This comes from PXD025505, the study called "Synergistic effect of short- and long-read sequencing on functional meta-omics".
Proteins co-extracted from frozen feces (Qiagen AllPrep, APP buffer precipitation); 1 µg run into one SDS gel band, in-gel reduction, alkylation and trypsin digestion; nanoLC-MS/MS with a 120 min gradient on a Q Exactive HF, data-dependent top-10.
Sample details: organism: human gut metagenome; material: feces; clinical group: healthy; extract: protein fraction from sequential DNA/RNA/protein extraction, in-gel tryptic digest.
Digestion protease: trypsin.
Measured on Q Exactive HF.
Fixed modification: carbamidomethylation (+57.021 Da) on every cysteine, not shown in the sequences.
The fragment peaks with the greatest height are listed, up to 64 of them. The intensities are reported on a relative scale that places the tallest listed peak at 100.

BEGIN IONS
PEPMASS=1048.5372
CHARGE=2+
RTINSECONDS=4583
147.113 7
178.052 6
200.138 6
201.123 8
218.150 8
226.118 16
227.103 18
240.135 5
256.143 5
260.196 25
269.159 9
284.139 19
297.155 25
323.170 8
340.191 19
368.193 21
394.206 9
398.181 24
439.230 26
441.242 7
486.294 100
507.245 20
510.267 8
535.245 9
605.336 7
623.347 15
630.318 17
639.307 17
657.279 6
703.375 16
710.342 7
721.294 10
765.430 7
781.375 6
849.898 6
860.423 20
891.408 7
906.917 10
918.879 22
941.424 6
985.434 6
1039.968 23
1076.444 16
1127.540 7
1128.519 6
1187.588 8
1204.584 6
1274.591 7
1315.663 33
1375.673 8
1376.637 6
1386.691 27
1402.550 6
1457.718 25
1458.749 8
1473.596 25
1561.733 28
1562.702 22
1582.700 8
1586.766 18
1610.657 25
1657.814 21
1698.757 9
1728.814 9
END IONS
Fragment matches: 147.113 [y1], 218.150 [y2], 860.423 [y8], 1315.663 [y13], 1386.691 [y14], 1586.766 [y16], 1657.814 [y17], 226.118 [b3], 297.155 [b4], 368.193 [b5], 439.230 [b6], 510.267 [b7], 639.307 [b8], 710.342 [b9], 781.375 [b10], 200.138 [y2-H2O], 201.123 [y2-NH3], 269.159 [a4], 240.135 [internal-PAA]
Best match: GPAAAAAEAAGADIVGDDELIAK (prob. 90%)
PTMs: none | Theoretical neutral mass: 2095.0433 Da | Matched intensity: 31% | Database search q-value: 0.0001